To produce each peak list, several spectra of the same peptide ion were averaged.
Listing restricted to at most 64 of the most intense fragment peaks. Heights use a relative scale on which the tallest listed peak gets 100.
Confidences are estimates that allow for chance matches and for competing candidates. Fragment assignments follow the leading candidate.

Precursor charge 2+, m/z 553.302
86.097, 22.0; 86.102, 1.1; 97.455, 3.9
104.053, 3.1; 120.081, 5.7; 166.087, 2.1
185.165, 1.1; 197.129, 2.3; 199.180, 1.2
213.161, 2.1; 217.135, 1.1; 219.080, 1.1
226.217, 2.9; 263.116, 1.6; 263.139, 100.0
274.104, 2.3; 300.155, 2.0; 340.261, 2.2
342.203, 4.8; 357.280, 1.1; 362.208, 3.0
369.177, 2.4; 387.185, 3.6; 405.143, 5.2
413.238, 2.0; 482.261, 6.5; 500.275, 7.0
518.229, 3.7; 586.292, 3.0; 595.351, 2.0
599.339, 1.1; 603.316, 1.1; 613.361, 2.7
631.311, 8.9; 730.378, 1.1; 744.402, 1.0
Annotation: y1+ = 166.087, y2+ = 263.139, y3+ = 362.208, b2+ = 219.080, b4+ = 405.143, b5+ = 518.229, b6+ = 631.311, b7+ = 744.402, a6+ = 603.316, IV-CO internal = 185.165, VP internal = 197.129, IV internal = 213.161, SAD internal = 274.104, ADL internal = 300.155, LLI internal = 340.261, DLL internal = 342.203, SADL internal = 387.185, ADLL internal = 413.238, imm. L/I = 86.097, imm. M = 104.053, imm. F = 120.081
Putative IDs:
  MSADLLIVPF: 99%
Modified residues: none
Formula: C52H84N10O14S
Calculated monoisotopic mass: 1104.5889 Da
Share of listed intensity explained: 82%
Bonds covered: 7 of 9
Source protein: Universal stress protein D (uspD, P0AAB8)
Residues: 130-139
Organism: Escherichia coli

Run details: The sample comes from Escherichia coli. Fragmented by HCD.